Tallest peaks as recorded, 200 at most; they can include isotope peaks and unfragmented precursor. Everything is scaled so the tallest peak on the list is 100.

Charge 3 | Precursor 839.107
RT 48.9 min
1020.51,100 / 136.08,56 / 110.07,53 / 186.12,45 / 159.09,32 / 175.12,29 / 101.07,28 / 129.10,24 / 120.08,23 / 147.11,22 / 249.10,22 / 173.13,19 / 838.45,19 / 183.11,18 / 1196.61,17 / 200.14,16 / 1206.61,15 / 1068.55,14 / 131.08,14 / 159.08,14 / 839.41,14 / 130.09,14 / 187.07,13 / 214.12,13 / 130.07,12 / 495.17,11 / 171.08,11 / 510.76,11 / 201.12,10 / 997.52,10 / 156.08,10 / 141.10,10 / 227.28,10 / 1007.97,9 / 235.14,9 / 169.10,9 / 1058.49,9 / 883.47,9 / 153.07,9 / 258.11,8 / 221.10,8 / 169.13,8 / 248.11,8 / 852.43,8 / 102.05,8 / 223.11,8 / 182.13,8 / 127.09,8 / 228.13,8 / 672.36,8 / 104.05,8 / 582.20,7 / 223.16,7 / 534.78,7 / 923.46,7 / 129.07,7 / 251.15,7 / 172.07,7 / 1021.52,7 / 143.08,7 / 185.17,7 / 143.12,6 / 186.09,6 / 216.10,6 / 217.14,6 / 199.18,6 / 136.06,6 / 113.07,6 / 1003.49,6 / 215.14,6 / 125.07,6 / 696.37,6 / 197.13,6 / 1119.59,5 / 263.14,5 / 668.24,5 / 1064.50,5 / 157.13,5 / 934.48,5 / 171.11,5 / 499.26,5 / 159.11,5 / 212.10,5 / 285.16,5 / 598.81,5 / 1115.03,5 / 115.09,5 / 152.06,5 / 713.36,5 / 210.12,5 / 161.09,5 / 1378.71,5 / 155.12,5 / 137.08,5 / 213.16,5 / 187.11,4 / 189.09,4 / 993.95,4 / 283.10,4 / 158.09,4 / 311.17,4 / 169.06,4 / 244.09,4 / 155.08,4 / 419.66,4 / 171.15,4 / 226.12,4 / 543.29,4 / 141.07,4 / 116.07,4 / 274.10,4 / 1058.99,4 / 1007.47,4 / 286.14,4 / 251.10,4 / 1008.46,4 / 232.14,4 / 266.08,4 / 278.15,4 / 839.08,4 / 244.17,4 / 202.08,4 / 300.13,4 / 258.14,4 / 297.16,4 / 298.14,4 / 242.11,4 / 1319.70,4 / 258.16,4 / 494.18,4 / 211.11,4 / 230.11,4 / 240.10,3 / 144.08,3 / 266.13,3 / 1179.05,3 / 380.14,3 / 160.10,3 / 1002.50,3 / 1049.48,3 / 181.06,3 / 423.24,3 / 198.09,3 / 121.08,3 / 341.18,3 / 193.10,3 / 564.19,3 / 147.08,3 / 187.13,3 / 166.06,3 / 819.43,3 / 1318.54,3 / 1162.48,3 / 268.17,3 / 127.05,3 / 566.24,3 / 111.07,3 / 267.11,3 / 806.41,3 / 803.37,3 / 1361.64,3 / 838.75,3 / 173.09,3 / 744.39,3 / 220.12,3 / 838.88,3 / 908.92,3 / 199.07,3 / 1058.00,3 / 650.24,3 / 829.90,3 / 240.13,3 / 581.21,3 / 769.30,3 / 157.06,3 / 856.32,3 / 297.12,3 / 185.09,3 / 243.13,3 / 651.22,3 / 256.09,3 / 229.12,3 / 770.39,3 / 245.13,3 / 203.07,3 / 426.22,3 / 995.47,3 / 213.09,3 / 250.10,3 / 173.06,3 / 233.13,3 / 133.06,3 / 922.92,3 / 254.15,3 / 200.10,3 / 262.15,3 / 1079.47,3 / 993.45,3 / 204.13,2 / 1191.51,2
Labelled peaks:
101.07 → imm. Q
102.05 → imm. E
110.07 → imm. H
111.07 → imm. H 13C
120.08 → imm. F
121.08 → imm. F 13C
136.08 → imm. Y
137.08 → imm. Y 13C
158.09 → y1-NH3
175.12 → y1
235.14 → a2
245.13 → b2-H2O
263.14 → b2
268.17 → int. VPA
285.16 → int. GIN
423.24 → y3
499.26 → b9^2
510.76 → y9^2
534.78 → b10^2
598.81 → b11^2
713.36 → b6
770.39 → b7
852.43 → y7
883.47 → b8
923.46 → y8
997.52 → b9
1002.50 → y9-H2O
1003.49 → y9-NH3
1020.51 → y9
1021.52 → y9 13C
1068.55 → b10
1119.59 → y10
1196.61 → b11
1206.61 → y11
1319.70 → y12
1378.71 → b13-H2O
Best hit: VYLAHEGINAQISVPASNVETFR (99%)
Calculated monoisotopic mass: 2514.2867 Da
Cleavages seen: 14 of 22
Observed mass: 2514.299 Da
Residues whose order the peaks leave open: V1-Y2, L3-E6, S17-E20, T21-F22

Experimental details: The digest was prepared with trypsin. The method of fragmentation was HCD.